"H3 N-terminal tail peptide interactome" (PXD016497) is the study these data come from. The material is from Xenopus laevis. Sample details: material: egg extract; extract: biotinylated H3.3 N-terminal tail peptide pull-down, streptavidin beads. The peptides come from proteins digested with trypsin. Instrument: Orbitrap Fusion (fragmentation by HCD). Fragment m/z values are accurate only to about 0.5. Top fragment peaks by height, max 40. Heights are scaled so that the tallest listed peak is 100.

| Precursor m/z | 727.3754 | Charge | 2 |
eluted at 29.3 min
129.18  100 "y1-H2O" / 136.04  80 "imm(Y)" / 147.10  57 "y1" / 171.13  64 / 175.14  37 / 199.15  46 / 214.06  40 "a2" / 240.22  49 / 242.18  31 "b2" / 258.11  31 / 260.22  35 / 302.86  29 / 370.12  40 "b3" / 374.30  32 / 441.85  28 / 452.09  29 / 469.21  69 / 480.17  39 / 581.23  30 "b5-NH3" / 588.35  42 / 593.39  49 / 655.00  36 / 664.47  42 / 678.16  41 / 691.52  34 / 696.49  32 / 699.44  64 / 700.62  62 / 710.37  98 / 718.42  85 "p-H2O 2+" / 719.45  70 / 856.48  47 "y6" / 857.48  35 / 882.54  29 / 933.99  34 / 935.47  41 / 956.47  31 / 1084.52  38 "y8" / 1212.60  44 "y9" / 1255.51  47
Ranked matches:
1. QLQEVFENYRK, 0.98
Monoisotopic mass: 1452.7361 Da
Explained intensity: 32%
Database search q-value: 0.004
Neutral mass: 1452.736 Da